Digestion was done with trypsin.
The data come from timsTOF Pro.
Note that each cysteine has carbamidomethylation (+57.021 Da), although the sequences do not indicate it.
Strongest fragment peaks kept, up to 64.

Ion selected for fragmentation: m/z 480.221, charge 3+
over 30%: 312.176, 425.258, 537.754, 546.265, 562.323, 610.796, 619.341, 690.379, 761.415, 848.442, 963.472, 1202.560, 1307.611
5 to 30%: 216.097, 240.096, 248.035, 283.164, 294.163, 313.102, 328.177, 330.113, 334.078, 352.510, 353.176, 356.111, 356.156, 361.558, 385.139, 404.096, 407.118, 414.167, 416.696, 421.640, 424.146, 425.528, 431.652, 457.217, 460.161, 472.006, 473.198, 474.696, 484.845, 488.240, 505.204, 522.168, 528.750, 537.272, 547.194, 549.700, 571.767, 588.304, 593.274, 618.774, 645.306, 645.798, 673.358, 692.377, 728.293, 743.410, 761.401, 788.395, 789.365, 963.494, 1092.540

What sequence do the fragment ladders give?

Precursor m/z 480.221, charge 3+, neutral mass 1437.641 Da.

Starting from water plus a proton (19.018), the y series reads from the C-terminus:
y2 312.176: +293.158 = a gap that may be H + R (this step gives no order)
y3 425.258: +113.082 = L/I
y4 562.323: +137.065 = H
y5 619.341: +57.018 = G
y6 690.379: +71.038 = A
y7 761.415: +71.036 = A
y8 848.442: +87.027 = S
y9 963.472: +115.030 = D
y? 1307.611: +344.139 = residues left unassigned
What is left from the last y ion to MH+: 131.04 = M

Together the steps give M[344.139]DSAAGHL[293.158], with each open stretch written as its mass. I and L are not distinguished.

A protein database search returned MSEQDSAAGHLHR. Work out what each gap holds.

SEQ weighs 344.133, for the gap of 344.139.
HR weighs 293.160, for the gap of 293.158.
Whole peptide: calculated 1437.642 Da, measured 1437.641.

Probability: 99%
Marked peaks:
mz,ion
312.18,y2
330.11,b3-H2O
425.26,y3
537.27,y10-H2O(2+)
537.75,y10-NH3(2+)
546.27,y10(2+)
562.32,y4
610.80,y11(2+)
619.34,y5
645.31,y12-H2O(2+)
645.80,y12-NH3(2+)
673.36,y6-NH3
690.38,y6
761.42,y7
848.44,y8
963.47,y9
1202.56,y11-H2O
1307.61,y12